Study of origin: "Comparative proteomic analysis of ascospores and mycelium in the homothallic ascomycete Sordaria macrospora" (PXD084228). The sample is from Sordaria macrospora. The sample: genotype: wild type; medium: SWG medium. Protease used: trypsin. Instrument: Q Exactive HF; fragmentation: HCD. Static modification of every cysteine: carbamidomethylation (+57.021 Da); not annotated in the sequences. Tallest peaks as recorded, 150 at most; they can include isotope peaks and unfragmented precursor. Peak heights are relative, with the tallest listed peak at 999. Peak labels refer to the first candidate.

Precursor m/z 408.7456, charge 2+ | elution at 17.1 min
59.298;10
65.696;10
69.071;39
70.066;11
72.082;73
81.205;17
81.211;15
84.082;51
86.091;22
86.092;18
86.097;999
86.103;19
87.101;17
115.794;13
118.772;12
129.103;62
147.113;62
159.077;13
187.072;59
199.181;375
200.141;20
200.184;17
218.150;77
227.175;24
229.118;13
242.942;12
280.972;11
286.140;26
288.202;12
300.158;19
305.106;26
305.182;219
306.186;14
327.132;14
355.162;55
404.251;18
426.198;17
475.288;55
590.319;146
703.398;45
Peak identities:
147.113,y1 +K
218.150,y2 +A
305.182,y3 +S
404.251,y4 +V
475.288,y5 +A
590.319,y6 +D
703.398,y7 +I
227.175,b2 +II
129.103,y1-H2O
200.141,y2-H2O
199.181,a2
159.077,internal SA
187.072,internal DA
229.118,internal ID
286.140,internal DAV
300.158,internal IDA
72.082,immonium V
84.082,immonium K-NH3
86.097,immonium L/I
87.101,immonium L/I iso1
200.184,a2 iso1
306.186,y3 iso1
Putative peptide: IIDAVSAK
Estimated confidence: 99%
PTMs: none | Chemical formula: C36H65N9O12 | Calculated mass: 815.4753 Da | Bond coverage: 7 of 7 | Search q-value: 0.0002 | Protein: mitochondrial processing peptidase (SMACR_05811, A0A8S8ZMY7) | Location: 363-370 | Organism: Sordaria macrospora | Observed mass: 815.477 Da | Residues the ladder does not order: none